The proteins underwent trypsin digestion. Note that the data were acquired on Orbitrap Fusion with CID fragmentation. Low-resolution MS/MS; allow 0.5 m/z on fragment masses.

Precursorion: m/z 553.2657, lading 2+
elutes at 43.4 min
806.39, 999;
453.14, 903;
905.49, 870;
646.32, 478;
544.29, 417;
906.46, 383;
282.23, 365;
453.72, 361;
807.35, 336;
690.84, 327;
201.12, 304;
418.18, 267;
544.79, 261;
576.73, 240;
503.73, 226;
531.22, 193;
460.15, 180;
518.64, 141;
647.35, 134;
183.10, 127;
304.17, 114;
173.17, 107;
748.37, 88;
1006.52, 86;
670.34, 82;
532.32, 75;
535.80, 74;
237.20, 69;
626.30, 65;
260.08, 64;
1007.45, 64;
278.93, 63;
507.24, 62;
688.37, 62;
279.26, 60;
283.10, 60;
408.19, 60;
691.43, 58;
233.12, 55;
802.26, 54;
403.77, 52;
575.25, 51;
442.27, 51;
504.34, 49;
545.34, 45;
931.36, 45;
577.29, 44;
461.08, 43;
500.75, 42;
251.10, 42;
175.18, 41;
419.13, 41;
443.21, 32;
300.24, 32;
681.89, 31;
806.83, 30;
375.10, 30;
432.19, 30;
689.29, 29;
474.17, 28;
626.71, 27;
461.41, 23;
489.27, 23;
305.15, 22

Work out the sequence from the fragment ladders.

The neutral mass calculated from the precursor m/z 553.2657 and charge 2+ is 1104.517 Da.

y ladder, starting at 19.018 for water plus a proton, read from the C-terminus:
y1 175.18: +156.16 = R
y2 304.17: +128.99 = E
y3 418.18: +114.01 = N
y4 531.22: +113.04 = L/I
y5 646.32: +115.10 = D
y6 806.39: +160.07 = C(+57.02)
y7 905.49: +99.10 = V
y8 1006.52: +101.03 = T
Subtract the last y ion from the whole peptide (MH+): 99.00 = V

Beginning at a proton (1.007), read the b ions from the N-terminus:
b2 201.12: +200.11 = a mass that would fit A + E, or L/I + S, or T + V
b3 300.24: +99.12 = V
b4 460.15: +159.91 = C(+57.02)
b5 575.25: +115.10 = D
b6 688.37: +113.12 = L/I
b7 802.26: +113.89 = N
b8 931.36: +129.10 = E
Spacing between the final b ion and MH+ minus water: 156.15 = R

Answer: the peptide is VTVC[Carbamidomethyl]DLNER, with calculated mass 1104.523 Da. The steps do not tell L from I, so the letters chosen there are not shown by the ladders.

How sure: very high
Fragment assignments: 173.17 -> a2, 175.18 -> y1, 183.10 -> b2-H2O, 201.12 -> b2, 282.23 -> b3-H2O, 300.24 -> b3, 304.17 -> y2, 403.77 -> y6++, 418.18 -> y3, 419.13 -> y3 isotope, 432.19 -> a4, 442.27 -> b4-H2O, 453.14 -> y7++, 460.15 -> b4, 461.08 -> b4 isotope, 503.73 -> y8++, 531.22 -> y4, 532.32 -> y4 isotope, 544.29 -> precursor-H2O++, 575.25 -> b5, 646.32 -> y5, 647.35 -> y5 isotope, 670.34 -> b6-H2O, 688.37 -> b6, 689.29 -> b6 isotope, 802.26 -> b7, 806.39 -> y6, 905.49 -> y7, 906.46 -> y7 isotope, 931.36 -> b8, 1006.52 -> y8, 1007.45 -> y8 isotope